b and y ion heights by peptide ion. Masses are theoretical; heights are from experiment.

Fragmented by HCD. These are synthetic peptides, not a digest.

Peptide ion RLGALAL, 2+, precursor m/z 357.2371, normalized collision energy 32
mz: 132.10 | rel: 73 | label: y1
mz: 203.14 | rel: 21 | label: y2
mz: 270.19 | rel: 1 | label: b2
mz: 327.21 | rel: 4 | label: b3
mz: 398.25 | rel: 68 | label: b4
mz: 511.34 | rel: 100 | label: b5
mz: 582.37 | rel: 47 | label: b6

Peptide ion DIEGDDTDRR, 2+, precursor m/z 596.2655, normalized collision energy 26
mz: 175.12 | rel: 10 | label: y1
mz: 229.12 | rel: 12 | label: b2
mz: 331.22 | rel: 65 | label: y2
mz: 331.66 | rel: 30 | label: y5^2
mz: 358.16 | rel: 6 | label: b3
mz: 389.18 | rel: 2 | label: y6^2
mz: 415.18 | rel: 3 | label: b4
mz: 417.69 | rel: 34 | label: y7^2
mz: 482.21 | rel: 12 | label: y8^2
mz: 530.21 | rel: 6 | label: b5
mz: 538.75 | rel: 100 | label: y9^2
mz: 547.29 | rel: 15 | label: y4
mz: 645.24 | rel: 7 | label: b6
mz: 662.32 | rel: 6 | label: y5
mz: 746.28 | rel: 2 | label: b7
mz: 834.37 | rel: 2 | label: y7
mz: 861.31 | rel: 18 | label: b8
mz: 963.41 | rel: 2 | label: y8
mz: 1017.41 | rel: 4 | label: b9

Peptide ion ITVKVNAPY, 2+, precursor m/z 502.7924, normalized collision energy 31
mz: 182.08 | rel: 10 | label: y1
mz: 215.14 | rel: 14 | label: b2
mz: 279.13 | rel: 100 | label: y2
mz: 350.17 | rel: 7 | label: y3
mz: 363.73 | rel: 2 | label: b7^2
mz: 412.26 | rel: 1 | label: b8^2
mz: 442.30 | rel: 2 | label: b4
mz: 541.37 | rel: 3 | label: b5
mz: 655.41 | rel: 5 | label: b6
mz: 691.38 | rel: 5 | label: y6
mz: 726.45 | rel: 35 | label: b7
mz: 790.45 | rel: 13 | label: y7
mz: 891.49 | rel: 9 | label: y8